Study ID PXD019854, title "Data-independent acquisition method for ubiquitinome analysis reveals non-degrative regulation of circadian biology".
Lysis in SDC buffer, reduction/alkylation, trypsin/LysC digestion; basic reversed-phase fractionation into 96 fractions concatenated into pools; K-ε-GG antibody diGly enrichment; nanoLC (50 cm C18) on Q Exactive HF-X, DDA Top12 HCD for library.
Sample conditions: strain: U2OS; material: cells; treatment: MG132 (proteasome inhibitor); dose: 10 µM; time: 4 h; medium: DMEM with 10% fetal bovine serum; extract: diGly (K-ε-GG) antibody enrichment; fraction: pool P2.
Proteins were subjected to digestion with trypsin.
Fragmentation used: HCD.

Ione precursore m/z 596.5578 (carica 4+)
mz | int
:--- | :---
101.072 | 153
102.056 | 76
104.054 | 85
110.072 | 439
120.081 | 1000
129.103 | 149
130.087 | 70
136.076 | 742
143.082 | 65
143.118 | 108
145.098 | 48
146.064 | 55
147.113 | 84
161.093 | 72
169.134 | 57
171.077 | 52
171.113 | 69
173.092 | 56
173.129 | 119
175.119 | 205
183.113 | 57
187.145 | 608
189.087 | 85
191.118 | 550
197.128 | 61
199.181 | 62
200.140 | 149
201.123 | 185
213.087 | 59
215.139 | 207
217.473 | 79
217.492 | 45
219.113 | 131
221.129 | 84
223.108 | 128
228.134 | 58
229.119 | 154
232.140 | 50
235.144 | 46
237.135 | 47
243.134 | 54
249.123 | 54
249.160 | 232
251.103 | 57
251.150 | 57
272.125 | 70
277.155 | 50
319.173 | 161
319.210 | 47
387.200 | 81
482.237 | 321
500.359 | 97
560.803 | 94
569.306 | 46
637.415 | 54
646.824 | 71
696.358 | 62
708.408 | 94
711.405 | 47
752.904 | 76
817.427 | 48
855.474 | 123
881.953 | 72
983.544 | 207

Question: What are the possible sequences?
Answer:
  AFTSTLEK(gg)VGDHQFLLYSGR (prob. 0.99)

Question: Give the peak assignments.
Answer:
immonium Q 101.07
immonium E 102.06
immonium H 110.07
immonium F 120.08
immonium Y 136.08
internal TS-28 161.09
internal TS-18 171.08
y1 175.12
internal TL-28 187.15
internal TS 189.09
a2 191.12
internal TL-18 197.13
internal TL 215.14
b2 219.11
internal FT-28 221.13
internal YS-28 223.11
y2 232.14
internal LE 243.13
internal FT 249.12
internal LY-28 249.16
internal YS 251.10
internal VGD 272.13
internal LY 277.16
y3 319.17
y4 482.24
y9^2+ 560.80
y11^2+ 646.82
y12^2+ 696.36
y6 708.41
y13^2+ 817.43
y7 855.47
y14^2+ 881.95

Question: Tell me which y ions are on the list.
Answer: y1, y2, y3, y4, y6, y7, y9, y11, y12, y13 and y14.

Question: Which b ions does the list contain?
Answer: b2.